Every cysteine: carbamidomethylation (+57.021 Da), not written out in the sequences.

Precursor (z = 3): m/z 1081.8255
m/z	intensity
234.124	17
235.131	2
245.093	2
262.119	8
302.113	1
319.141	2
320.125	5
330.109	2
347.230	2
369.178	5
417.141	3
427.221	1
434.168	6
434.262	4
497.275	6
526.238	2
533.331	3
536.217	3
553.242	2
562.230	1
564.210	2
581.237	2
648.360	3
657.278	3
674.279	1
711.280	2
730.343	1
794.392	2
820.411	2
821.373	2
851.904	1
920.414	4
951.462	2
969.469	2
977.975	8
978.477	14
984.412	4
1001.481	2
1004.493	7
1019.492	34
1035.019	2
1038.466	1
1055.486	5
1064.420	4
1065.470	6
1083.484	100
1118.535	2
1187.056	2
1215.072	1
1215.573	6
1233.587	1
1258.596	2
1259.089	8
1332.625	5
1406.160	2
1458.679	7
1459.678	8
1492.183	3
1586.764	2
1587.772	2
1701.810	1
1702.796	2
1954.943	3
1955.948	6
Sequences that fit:
1. NFGDFFSGGSCLPGVDKPENNPSGDDVSSLK (99%)
Modified residues: only the fixed ones
Theoretical neutral mass: 3242.4462 Da
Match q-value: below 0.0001
Protein match: Transferrin (692564, O97158)
Organism: Bombyx mori
Order not shown by the fragments: N1-F2, G8-L12, P13-V15, P18-N20, P22-S23, G24-D25, S29-K31
Ions assigned: 234.124 = a(2), 245.093 = b(2)-NH3, 262.119 = b(2), 302.113 = b(3)-NH3, 319.141 = b(3), 320.125 = FGD internal, 347.230 = y(3), 369.178 = PGVD internal, 417.141 = b(4)-NH3, 434.168 = b(4), 434.262 = y(4), 497.275 = PGVDK internal, 533.331 = y(5), 553.242 = a(5), 564.210 = b(5)-NH3, 581.237 = b(5), 648.360 = y(6), 711.280 = b(6)-NH3, 820.411 = y(8), 969.469 = y(19)-NH3++, 977.975 = y(19)++, 978.477 = y(19)++ M+1, 1004.493 = y(10), 1118.535 = y(11), 1215.072 = y(24)++, 1258.596 = y(25)++, 1458.679 = y(14), 1459.678 = y(14) M+1, 1586.764 = y(15), 1587.772 = y(15) M+1, 1701.810 = y(16), 1954.943 = y(19), 1955.948 = y(19) M+1

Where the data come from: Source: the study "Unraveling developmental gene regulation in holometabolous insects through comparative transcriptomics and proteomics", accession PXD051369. The specimen is from Bombyx mori. Experimental condition: material: whole animal; time: pupa, day 3 post-pupation; stage: pupa. Proteins were subjected to digestion with trypsin. Peptides were fragmented with HCD and the spectra were recorded on Orbitrap Exploris 480.